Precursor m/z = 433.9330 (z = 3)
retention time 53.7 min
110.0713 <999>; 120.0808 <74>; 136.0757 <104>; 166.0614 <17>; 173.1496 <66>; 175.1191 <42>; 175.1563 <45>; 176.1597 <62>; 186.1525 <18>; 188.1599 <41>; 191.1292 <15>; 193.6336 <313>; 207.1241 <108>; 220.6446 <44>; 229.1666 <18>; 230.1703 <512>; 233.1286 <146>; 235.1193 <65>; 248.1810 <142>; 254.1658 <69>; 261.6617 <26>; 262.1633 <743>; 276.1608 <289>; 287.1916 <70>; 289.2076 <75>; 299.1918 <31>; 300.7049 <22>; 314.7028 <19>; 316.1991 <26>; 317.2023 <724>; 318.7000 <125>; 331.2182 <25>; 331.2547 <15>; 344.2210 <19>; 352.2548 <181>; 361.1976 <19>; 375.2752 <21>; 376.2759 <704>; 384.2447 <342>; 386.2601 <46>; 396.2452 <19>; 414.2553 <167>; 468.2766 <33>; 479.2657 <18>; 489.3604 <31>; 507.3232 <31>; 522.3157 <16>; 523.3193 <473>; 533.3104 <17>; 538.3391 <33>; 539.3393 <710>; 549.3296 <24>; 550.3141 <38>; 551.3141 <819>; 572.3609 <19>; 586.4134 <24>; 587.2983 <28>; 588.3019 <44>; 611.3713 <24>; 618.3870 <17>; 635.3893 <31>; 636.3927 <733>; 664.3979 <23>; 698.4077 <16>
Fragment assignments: 376.2759 (y1 +K[+229.1629]), 539.3393 (y2 +Y), 636.3927 (y3 +P), 318.7000 (y3²⁺), 317.2023 (b1 +[+229.1629]-S), 414.2553 (b2 +P), 551.3141 (b3 +H), 276.1608 (b3²⁺), 664.3979 (b4 +I), 522.3157 (y2-NH3), 261.6617 (y2-NH3²⁺), 396.2452 (b2-H2O), 289.2076 (a1), 386.2601 (a2), 523.3193 (a3), 207.1241 (int PH-CO), 235.1193 (int PH), 110.0713 (immonium H), 136.0757 (immonium Y), 230.1703 (tag ion)
ID: [+229.1629]-SPHIPYK[+229.1629] - 99%
PTMs: a TMT 6/10/11-plex tag on the N-terminus and a TMT 6/10/11-plex tag on K7
Molecular formula: C56[13C]8H100N12[15N]2O14
Intensity explained: 69%
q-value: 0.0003
Protein match: Ubiquitin carboxyl-terminal hydrolase 22 (USP22, Q9UPT9)
Position in protein: 237-243
Protein's organism: Homo sapiens
Measured neutral mass: 1298.777 Da
Order taken from the database: none

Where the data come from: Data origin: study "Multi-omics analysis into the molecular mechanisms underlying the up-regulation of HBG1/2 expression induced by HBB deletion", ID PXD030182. Sample organism: Homo sapiens. FASP trypsin digestion, 6-plex TMT labelling, HPLC peptide fractionation, TiO2 phosphopeptide enrichment; nano-LC (EASY-nLC 1000) C18 gradient with formic acid/acetonitrile, Orbitrap Exploris 480, DDA top-15 HCD. Conditions of this sample: strain: HUDEP2; material: cells; mixed conditions: wild type and HBB knockout. Enzymatic digestion was performed using trypsin. Peptide fragmentation: HCD.